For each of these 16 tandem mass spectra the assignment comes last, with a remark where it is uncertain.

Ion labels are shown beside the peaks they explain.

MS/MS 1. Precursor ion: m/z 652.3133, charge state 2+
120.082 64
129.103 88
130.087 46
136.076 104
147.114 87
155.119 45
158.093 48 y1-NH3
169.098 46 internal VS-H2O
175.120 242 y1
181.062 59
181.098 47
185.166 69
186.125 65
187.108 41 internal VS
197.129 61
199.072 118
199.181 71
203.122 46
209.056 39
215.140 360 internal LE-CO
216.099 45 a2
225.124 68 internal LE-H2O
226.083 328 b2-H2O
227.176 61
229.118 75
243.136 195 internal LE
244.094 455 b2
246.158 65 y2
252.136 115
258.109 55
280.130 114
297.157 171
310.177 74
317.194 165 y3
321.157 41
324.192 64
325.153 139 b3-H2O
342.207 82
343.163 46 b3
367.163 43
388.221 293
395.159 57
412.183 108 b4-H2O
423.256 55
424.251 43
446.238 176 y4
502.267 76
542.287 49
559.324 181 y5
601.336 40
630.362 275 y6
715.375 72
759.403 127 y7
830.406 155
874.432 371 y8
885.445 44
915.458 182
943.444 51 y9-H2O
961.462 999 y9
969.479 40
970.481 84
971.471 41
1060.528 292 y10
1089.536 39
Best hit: ENVSS(+27.99)EALEAAR - 90%
Calculated monoisotopic mass: 1302.6052 Da; Intensity explained: 60%

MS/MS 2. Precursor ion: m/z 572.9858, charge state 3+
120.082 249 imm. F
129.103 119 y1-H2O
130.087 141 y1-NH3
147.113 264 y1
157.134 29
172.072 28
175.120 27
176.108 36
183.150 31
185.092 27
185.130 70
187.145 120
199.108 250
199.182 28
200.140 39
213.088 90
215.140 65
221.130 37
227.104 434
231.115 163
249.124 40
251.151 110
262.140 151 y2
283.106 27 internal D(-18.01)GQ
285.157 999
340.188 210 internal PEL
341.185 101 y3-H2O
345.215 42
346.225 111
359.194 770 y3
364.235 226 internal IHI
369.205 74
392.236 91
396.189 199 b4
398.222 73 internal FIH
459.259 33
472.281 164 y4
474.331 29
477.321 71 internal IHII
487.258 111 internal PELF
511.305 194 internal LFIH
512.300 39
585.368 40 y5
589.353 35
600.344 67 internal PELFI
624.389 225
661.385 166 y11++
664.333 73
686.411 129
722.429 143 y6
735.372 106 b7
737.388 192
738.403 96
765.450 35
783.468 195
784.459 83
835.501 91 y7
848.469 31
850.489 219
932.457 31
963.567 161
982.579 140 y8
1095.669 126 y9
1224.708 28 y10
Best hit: LD(-18.01)GQPELFIHIIPDK - 85%
Calculated monoisotopic mass: 1715.9247 Da; Intensity explained: 47%

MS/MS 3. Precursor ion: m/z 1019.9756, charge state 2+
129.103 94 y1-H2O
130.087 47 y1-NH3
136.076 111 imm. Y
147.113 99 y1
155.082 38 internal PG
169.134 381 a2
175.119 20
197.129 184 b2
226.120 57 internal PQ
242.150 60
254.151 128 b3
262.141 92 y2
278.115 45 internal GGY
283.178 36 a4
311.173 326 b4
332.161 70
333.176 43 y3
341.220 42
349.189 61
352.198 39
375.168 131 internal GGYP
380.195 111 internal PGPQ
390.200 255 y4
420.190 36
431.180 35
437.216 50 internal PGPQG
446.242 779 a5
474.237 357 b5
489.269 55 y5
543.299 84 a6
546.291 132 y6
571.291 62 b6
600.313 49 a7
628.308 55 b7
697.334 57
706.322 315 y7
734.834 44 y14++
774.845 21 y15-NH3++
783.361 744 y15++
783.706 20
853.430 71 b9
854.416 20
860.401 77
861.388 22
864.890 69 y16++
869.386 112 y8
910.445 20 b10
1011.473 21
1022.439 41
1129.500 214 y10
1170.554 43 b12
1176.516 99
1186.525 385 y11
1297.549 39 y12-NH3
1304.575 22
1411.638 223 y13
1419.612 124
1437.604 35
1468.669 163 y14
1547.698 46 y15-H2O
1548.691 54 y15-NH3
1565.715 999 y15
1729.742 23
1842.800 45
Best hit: PVGGYPGPQGPYYC(+57.02)GVGADK - 99%
Calculated monoisotopic mass: 2037.9255 Da; Intensity explained: 88%; Species: Arabidopsis thaliana; Cleavage: one end was not made by the enzyme

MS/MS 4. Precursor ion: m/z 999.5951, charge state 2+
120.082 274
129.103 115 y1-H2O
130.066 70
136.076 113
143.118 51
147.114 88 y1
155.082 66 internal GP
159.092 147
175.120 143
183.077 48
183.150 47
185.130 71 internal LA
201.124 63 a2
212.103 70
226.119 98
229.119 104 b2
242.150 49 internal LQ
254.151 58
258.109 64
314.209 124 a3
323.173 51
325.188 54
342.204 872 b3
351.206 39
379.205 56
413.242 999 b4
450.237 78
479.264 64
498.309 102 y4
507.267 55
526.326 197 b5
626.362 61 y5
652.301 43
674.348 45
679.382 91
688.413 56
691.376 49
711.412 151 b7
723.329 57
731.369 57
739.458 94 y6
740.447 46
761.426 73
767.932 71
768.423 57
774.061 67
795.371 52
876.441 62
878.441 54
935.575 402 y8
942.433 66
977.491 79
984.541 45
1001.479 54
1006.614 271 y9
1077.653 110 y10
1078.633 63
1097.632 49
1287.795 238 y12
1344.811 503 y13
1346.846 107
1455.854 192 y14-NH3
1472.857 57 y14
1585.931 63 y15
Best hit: (+27.99)-SLLALQGPLAAPVLQHLTK - 75%; else S(+27.99)LLALQGPLAAPVLQHLTK - 15%
The doubt is over which residue is modified.

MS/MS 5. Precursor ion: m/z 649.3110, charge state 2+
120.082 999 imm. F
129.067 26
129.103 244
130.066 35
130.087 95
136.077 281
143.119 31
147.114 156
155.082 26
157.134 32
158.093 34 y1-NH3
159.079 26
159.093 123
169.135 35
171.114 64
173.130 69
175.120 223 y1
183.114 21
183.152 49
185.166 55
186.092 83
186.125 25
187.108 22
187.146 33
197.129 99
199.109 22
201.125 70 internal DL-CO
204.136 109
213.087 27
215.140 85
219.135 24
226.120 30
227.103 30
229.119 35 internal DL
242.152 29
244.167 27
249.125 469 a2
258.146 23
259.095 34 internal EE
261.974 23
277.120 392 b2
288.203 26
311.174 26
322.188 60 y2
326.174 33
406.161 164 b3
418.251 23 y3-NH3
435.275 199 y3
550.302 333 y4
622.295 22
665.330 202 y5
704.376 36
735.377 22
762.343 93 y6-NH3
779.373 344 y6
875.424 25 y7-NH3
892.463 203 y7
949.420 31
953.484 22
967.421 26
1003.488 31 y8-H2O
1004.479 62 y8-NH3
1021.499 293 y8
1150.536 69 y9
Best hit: FEELNN(+0.98)DLFR - 99%
Calculated monoisotopic mass: 1296.5986 Da; Intensity explained: 65%

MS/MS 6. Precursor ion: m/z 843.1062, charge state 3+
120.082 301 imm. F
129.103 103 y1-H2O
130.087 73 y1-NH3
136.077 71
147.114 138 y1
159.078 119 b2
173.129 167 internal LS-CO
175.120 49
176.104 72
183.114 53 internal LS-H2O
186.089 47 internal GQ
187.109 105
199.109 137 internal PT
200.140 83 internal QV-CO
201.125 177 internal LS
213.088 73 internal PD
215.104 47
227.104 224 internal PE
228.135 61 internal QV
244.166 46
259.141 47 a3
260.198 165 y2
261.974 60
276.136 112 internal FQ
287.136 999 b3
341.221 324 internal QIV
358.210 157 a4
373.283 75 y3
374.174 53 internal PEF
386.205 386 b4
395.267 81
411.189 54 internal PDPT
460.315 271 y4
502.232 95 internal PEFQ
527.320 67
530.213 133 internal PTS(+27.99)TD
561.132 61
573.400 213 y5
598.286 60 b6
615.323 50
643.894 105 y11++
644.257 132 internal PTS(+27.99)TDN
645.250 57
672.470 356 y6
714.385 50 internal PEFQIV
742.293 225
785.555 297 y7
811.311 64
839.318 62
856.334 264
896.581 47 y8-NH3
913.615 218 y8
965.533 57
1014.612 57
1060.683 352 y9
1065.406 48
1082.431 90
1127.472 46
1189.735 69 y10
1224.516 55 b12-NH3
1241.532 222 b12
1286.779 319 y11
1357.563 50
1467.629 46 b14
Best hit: TGQVPDPTS(+27.99)TDNPEFQIVLSIIK - 55%; else TGQVPDPTST(+27.99)DNPEFQIVLSIIK - 15%; else TGQVPDPT(+27.99)STDNPEFQIVLSIIK - 15%
The doubt is over which residue is modified.

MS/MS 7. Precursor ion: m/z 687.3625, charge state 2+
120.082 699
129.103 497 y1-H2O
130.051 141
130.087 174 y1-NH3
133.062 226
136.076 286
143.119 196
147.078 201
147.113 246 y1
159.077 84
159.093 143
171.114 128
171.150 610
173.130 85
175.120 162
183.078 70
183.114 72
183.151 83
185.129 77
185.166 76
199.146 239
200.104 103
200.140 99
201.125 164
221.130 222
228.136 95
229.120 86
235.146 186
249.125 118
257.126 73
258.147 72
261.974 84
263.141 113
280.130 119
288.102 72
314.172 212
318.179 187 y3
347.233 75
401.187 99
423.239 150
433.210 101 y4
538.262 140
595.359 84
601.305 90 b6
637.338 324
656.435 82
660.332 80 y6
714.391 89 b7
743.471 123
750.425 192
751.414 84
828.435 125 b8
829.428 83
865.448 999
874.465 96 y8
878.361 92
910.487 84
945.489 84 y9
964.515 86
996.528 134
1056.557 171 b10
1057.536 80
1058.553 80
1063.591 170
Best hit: M(+15.99)S(-18.01)VLATLNLDGNK - 40%

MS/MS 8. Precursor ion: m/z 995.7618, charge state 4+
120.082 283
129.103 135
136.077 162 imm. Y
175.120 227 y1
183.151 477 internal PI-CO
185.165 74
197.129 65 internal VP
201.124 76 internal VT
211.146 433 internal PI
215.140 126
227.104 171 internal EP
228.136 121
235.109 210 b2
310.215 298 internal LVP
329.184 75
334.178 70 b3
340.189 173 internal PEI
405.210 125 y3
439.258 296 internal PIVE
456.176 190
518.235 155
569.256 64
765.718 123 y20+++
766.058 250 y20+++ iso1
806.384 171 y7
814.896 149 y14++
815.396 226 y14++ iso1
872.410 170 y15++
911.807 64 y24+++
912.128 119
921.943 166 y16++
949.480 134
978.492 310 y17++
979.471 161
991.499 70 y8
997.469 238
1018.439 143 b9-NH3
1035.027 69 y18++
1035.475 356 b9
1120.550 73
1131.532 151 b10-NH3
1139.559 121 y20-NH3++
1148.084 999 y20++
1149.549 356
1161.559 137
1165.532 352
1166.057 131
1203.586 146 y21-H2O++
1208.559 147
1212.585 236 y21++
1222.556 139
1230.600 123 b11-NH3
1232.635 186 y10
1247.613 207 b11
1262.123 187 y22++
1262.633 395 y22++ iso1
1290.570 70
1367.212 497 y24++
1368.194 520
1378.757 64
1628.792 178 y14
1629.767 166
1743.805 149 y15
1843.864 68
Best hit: YAVIC(+57.02)QENGLVPIVEPEILVDGSHDIQK(+57.02)C(+57.02)AAVTER - 75%

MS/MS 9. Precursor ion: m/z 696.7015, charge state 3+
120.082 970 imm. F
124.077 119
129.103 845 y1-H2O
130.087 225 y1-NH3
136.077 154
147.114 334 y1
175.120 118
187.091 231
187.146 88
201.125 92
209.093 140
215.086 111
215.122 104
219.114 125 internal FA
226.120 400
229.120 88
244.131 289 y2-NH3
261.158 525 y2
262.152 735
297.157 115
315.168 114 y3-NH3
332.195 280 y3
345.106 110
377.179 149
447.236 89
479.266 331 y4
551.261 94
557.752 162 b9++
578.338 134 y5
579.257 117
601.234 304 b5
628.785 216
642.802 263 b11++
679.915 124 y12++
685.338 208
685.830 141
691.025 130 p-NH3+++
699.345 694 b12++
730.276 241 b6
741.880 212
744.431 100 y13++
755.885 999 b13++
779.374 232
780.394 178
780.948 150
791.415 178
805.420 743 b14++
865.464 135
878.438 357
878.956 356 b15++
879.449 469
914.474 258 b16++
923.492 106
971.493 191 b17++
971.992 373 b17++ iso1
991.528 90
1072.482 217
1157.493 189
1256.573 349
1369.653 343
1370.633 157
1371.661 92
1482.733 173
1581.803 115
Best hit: M(+15.99)LNED(-18.01)ELRDAVLLVFANK - 45%; else M(+15.99)LNE(-18.01)DELRDAVLLVFANK - 35%
The doubt is over which residue is modified.

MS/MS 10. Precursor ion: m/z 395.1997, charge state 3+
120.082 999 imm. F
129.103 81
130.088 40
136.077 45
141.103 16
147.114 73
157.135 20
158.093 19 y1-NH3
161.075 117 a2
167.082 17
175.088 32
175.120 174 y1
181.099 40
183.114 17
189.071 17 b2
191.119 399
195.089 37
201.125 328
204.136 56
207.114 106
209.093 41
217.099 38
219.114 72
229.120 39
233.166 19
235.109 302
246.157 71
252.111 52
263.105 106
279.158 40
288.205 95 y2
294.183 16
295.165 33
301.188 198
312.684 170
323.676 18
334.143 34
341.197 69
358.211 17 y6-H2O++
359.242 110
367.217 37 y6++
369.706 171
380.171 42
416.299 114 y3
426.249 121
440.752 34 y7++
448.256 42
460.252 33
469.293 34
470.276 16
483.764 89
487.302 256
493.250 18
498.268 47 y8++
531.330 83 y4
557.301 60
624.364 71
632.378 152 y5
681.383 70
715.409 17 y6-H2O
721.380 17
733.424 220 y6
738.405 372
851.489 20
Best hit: GMDFTTDKLR - 99%
Calculated monoisotopic mass: 1182.5703 Da; Intensity explained: 34%; Cleavage: one end was not made by the enzyme

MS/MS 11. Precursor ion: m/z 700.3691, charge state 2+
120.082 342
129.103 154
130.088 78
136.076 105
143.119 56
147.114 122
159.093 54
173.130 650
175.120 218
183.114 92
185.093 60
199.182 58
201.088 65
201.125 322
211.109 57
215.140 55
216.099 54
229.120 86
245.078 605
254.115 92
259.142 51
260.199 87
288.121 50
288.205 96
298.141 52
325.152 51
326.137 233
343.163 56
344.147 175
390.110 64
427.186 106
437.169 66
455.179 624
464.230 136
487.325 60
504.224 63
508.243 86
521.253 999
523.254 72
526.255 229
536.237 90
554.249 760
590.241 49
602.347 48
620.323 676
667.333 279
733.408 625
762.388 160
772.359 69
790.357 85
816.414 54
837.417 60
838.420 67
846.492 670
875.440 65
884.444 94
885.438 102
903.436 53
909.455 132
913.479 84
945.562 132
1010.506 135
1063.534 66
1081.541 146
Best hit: no peptide assigned

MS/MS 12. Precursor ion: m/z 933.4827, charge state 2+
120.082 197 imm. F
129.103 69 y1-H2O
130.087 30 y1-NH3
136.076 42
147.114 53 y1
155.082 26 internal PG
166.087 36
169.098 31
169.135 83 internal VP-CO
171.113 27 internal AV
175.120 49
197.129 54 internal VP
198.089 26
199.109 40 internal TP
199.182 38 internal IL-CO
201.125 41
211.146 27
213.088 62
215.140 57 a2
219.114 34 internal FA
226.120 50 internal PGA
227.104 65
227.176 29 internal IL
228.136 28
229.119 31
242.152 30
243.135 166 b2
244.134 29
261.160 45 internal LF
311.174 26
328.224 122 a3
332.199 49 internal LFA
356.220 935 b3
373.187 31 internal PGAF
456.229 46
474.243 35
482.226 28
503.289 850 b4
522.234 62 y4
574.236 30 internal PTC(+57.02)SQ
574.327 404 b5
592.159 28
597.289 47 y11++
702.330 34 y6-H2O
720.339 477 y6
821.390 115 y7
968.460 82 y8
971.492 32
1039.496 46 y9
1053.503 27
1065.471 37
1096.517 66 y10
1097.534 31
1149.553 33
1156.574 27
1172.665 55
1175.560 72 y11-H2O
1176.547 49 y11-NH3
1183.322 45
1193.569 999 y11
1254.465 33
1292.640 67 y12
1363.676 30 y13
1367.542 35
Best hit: (+27.99)-TILFAVPGAFTPTC(+57.02)SQK - 90%
Calculated monoisotopic mass: 1864.9393 Da; Intensity explained: 85%; Species: Arabidopsis thaliana

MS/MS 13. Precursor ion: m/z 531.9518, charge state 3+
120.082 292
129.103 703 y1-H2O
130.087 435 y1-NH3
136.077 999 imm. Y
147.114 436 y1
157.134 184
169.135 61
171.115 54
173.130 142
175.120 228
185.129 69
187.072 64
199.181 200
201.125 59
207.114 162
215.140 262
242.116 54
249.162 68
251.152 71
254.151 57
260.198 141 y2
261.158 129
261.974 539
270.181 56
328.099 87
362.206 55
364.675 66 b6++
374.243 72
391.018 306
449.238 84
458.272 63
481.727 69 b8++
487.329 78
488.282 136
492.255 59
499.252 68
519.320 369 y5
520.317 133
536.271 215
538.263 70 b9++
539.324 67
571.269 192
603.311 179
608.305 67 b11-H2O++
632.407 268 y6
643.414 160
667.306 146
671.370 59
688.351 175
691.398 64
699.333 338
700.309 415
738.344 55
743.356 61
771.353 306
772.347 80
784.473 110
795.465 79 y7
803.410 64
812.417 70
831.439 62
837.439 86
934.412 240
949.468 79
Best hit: M(+15.99)RE(-18.01)IAEAYLGTTIK - 20%; else M(+15.99)REIAE(-18.01)AYLGTTIK - 15%
The doubt is over which residue is modified.

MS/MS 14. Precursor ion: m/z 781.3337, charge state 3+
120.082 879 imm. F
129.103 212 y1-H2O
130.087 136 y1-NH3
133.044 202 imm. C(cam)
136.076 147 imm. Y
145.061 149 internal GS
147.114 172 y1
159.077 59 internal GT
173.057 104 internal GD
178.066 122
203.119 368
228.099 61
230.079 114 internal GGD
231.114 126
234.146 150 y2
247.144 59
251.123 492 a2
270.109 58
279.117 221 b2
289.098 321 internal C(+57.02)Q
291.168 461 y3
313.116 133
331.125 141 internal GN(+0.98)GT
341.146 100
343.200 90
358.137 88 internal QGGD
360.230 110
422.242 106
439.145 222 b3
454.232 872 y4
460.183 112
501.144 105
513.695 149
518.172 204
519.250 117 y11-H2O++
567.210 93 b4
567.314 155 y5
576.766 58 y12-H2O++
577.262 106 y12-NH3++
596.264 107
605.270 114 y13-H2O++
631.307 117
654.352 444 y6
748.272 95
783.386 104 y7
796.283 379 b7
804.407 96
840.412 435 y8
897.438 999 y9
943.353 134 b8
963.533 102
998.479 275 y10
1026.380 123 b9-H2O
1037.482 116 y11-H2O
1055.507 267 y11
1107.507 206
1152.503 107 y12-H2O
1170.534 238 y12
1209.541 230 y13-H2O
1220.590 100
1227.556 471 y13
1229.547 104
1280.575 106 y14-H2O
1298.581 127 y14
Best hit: FMC(+57.02)QGGDFTAGN(+0.98)GTGGESIYGSK - 99%
Calculated monoisotopic mass: 2340.9627 Da; Intensity explained: 79%

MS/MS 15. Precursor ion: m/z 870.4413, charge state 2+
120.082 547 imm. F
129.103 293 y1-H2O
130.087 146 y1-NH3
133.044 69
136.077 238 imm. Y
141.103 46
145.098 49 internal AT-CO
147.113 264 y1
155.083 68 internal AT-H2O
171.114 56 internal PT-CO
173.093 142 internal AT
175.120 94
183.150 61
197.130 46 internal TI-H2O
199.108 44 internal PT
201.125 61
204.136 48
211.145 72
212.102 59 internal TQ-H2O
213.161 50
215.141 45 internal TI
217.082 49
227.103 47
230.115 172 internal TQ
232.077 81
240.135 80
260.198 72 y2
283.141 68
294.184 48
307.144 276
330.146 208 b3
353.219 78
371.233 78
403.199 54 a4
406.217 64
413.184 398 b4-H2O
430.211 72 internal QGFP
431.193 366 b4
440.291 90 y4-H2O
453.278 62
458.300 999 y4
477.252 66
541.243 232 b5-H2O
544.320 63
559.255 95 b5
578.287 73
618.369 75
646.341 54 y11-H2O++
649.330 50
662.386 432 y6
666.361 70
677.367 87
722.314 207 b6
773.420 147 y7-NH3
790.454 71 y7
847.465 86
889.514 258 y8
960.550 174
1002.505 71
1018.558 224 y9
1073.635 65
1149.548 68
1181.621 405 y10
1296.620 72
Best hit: (-18.01)-EFATQYEVQGFPTIK - 75%

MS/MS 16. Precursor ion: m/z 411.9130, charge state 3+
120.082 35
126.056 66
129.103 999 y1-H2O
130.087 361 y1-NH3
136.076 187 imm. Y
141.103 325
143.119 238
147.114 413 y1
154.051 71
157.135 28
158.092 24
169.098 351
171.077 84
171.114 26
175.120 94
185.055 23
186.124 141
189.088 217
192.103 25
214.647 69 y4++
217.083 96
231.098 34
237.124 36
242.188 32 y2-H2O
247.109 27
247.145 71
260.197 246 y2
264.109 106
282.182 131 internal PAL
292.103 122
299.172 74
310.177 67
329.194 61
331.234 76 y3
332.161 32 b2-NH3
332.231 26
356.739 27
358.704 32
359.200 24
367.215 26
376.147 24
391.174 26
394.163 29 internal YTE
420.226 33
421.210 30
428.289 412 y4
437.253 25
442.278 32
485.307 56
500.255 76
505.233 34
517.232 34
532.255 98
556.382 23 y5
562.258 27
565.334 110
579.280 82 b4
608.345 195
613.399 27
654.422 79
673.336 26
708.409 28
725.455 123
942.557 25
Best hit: K(+57.02)YTEVKPALK - 60%; else (+57.02)-KYTEVKPALK - 10%
The doubt is over which residue is modified.

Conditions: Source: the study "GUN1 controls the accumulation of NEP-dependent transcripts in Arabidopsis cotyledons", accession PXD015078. Organism of origin: Arabidopsis thaliana. Proteins were cut into peptides with trypsin. Tandem mass spectra were obtained on Q Exactive.